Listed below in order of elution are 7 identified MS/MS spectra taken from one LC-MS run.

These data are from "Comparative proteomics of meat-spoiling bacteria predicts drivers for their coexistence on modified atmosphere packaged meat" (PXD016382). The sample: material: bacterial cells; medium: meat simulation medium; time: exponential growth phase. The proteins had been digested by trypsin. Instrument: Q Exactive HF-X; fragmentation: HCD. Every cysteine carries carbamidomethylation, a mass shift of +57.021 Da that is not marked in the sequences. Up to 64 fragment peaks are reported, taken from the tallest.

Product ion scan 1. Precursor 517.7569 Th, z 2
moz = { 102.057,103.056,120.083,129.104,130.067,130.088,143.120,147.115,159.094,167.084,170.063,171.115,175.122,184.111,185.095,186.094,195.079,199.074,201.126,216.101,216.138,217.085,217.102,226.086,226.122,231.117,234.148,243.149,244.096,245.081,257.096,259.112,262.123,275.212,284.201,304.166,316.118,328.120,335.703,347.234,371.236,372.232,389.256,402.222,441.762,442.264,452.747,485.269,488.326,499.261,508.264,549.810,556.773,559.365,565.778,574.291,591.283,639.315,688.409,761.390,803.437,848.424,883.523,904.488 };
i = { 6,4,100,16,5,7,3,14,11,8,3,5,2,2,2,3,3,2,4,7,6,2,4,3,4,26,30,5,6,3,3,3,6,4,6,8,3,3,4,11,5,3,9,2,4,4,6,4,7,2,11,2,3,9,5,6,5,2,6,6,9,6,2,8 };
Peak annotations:
mz,ion
102.057,imm. E
159.094,imm. W
175.122,y1
304.166,y2
591.283,y5
761.390,y7
848.424,y8
Proposed sequence: WSGLTADER
Probability: 0.90
Chemical formula: C44H67N13O16 | Theoretical neutral mass: 1033.4829 Da | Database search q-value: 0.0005

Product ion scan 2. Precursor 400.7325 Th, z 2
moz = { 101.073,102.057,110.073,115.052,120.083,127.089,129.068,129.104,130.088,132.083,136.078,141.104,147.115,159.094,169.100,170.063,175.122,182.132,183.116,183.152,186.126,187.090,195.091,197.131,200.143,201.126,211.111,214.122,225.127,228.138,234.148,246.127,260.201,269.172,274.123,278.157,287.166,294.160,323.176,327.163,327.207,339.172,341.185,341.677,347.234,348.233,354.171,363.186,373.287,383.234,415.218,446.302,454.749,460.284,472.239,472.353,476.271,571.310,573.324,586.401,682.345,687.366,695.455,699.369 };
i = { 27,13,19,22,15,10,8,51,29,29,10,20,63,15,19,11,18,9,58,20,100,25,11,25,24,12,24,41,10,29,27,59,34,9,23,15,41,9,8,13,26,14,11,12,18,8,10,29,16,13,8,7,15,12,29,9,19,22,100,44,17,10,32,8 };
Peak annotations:
mz,ion
175.122,y1
200.143,a2
211.111,b2-NH3
228.138,b2
287.166,y5 2+
363.186,y3
476.271,y4
573.324,y5
687.366,y6
Proposed sequence: INPIGMR
Probability: 0.95
Chemical formula: C34H61N11O9S | Theoretical neutral mass: 799.4374 Da | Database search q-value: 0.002 | From protein: Small ribosomal subunit protein uS3 (rpsC, A0A1D2KUI7)
Likely interfering peptide: SWQVQVGHMK (3+), giving y1 147.115, b2 274.123, y2 278.157, y3 415.218, y4 472.239, y5 571.310, y6 699.369

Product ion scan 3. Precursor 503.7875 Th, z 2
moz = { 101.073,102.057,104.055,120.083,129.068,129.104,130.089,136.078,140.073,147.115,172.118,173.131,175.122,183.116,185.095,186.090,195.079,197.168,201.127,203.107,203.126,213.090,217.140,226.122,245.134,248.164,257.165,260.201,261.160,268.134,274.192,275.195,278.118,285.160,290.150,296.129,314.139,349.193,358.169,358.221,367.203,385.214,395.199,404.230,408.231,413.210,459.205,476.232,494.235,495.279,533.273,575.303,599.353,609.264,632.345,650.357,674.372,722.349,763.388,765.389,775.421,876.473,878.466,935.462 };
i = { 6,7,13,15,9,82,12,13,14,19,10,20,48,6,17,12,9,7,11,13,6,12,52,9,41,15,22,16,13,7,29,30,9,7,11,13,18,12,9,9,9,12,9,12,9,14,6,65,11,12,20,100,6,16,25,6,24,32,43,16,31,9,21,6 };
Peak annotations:
mz,ion
102.057,imm. E
120.083,imm. F
129.104,y1-H2O
130.089,y1-NH3
147.115,y1
261.160,y2
408.231,y3
495.279,prec-NH3 2+
599.353,b5
632.345,y5-H2O
650.357,y5
765.389,y6
Proposed sequence: KLDELFNK
Probability: 0.90
Chemical formula: C46H75N11O14 | Theoretical neutral mass: 1005.5495 Da | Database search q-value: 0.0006
Likely interfering peptide: AGGVLDMDTK (2+), giving b2 129.068, b3 186.090, y2 248.164, b4 285.160, y4 494.235, y5 609.264, y6 722.349, y9 935.462

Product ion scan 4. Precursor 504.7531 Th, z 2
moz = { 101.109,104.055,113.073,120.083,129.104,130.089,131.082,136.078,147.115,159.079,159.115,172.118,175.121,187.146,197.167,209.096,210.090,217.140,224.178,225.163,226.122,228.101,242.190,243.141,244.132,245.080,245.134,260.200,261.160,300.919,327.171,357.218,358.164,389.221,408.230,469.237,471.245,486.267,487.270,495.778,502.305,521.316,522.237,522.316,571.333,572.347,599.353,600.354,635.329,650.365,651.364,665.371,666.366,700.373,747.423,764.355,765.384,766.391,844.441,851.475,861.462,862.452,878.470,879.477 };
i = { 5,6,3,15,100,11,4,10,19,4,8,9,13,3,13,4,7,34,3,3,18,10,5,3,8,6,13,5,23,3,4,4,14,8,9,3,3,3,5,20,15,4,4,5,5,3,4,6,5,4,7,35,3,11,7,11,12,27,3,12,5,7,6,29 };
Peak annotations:
mz,ion
104.055,imm. M
175.121,y1
217.140,a2
245.134,b2
487.270,b4
522.237,y4
635.329,y5
700.373,y6-CH4SO
764.355,y6
Proposed sequence: MIELAM[Oxidation]ER
Probability: 0.90
Chemical formula: C41H73N11O14S2 | Theoretical neutral mass: 1007.4780 Da | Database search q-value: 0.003 | From protein: D-alanine--D-alanine ligase (ddl, A0A1D2KKK7)
Likely interfering peptide: KLDELFNK (2+), giving y1 147.115, b2 242.190, y2 261.160, b3 357.218, y3 408.230, y4 521.316, y6 765.384, y7 878.470

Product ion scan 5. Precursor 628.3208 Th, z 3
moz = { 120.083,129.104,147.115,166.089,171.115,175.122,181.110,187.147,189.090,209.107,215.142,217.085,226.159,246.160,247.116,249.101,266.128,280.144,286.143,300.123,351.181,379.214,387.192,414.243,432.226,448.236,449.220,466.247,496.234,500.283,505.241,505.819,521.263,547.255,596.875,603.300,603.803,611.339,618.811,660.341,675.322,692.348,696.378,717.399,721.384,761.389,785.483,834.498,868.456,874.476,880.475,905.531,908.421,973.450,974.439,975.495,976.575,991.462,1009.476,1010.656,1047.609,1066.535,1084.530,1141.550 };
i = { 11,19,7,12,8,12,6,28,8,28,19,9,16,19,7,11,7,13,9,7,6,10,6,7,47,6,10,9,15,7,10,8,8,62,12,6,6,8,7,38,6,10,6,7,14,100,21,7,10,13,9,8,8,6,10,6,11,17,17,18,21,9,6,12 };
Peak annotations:
mz,ion
175.122,y1
187.147,int. TI-CO
189.090,int. TD-CO
215.142,int. TI
217.085,int. TD
246.160,y2
249.101,b2-NH3
266.128,b2
379.214,b3
432.226,y4
448.236,b4-H2O
449.220,b4-NH3
466.247,b4
496.234,b9-H2O 2+
505.241,b9 2+
547.255,y5
603.300,b11-H2O 2+
603.803,b11-H2O 2+ 13C
660.341,y6
675.322,b6-NH3
692.348,b6
761.389,y7
874.476,y8
908.421,b8
991.462,b9-H2O
1009.476,b9
Proposed sequence: QHISPETDTITIDGEAR
Probability: 0.99
Chemical formula: C78H127N23O31 | Theoretical neutral mass: 1881.9068 Da | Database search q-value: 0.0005 | From protein: Pseudouridine synthase (BTBSAS_80008, A0A1D2L4C4)
Likely interfering peptide: IGDTFTVASSEK (2+), giving y1 147.115, b2 171.115, b3 286.143, b4 387.192, y5 521.263, y7 721.384, y8 868.456, y10 1084.530, y11 1141.550

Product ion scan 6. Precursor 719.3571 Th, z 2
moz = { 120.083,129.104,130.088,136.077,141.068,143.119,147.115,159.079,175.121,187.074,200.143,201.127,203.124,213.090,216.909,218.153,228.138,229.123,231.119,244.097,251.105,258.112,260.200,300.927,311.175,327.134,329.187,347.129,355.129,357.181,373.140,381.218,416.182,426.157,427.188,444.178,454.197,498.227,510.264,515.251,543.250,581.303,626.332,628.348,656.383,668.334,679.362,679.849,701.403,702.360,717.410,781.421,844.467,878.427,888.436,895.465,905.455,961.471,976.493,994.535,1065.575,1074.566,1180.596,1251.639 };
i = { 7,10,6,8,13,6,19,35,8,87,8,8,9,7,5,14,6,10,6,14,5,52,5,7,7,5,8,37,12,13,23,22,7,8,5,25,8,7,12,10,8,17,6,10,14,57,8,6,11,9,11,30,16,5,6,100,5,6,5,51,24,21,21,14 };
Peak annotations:
mz,ion
129.104,y1-H2O
130.088,y1-NH3
136.077,imm. Y
147.115,y1
159.079,a2
187.074,b2
200.143,y2-H2O
201.127,y2-NH3
218.153,y2
228.138,int. NL
258.112,b3
355.129,b4-H2O
357.181,int. ADAV
373.140,b4
381.218,y3
416.182,a5
444.178,b5
510.264,y4
515.251,a6
543.250,b6
581.303,y5
668.334,y6
781.421,y7
895.465,y8
994.535,y9
1065.575,y10
1180.596,y11
1251.639,y12
Proposed sequence: GEADAVNLSAEYAK
Probability: 0.99
Chemical formula: C61H96N16O24 | Theoretical neutral mass: 1436.6783 Da | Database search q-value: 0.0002

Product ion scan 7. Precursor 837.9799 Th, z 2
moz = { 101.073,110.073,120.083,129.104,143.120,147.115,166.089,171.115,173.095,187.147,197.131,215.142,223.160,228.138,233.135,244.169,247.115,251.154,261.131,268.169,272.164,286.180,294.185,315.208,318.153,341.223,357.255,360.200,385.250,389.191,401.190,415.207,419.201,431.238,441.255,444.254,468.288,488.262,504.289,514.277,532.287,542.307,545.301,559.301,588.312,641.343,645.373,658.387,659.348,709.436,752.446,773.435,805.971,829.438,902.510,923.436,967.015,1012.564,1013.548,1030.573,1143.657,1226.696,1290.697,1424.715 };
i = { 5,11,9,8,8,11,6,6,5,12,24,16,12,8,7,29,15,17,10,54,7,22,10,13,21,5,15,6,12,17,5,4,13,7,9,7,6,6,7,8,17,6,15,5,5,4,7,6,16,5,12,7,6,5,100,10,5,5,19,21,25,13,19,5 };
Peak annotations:
mz,ion
101.073,imm. Q
120.083,imm. F
129.104,y1-H2O
143.120,int. AV-CO
147.115,y1
171.115,int. AV
173.095,int. TA
187.147,a2
197.131,b2-H2O
215.142,b2
233.135,int. M[Oxidation]L-CO
244.169,y2
247.115,int. VM[Oxidation]
261.131,int. M[Oxidation]L
268.169,b3-H2O
272.164,int. TAV
286.180,b3
315.208,y3
318.153,int. AVM[Oxidation]
357.255,a4
360.200,int. VM[Oxidation]L
385.250,b4
389.191,int. M[Oxidation]LQ
419.201,int. TAVM[Oxidation]
431.238,int. AVM[Oxidation]L
444.254,y4
468.288,b5-CH4SO
488.262,int. VM[Oxidation]LQ
504.289,a5
514.277,b5-H2O
532.287,b5
545.301,y5
588.312,int. PFLTE
645.373,b6
658.387,y6
659.348,int. PFLTEA
709.436,b7-CH4SO
773.435,b7
805.971,prec-CH4SO 2+
902.510,y8
1012.564,y9-H2O
1013.548,y9-NH3
1030.573,y9
1143.657,y10
1226.696,y11-CH4SO
1290.697,y11
Proposed sequence: ITAVM[Oxidation]LQPFLTEAPK
Probability: 0.90
Chemical formula: C77H127N17O22S | Theoretical neutral mass: 1673.9062 Da | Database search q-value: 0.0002 | From protein: Methionine--tRNA ligase (metS, A0A1D2KGM5)
Likely interfering peptide: HLNDNITDPITFFK (2+), giving b2 251.154, y2 294.185, y3 441.255, y4 542.307, y6 752.446, b8 923.436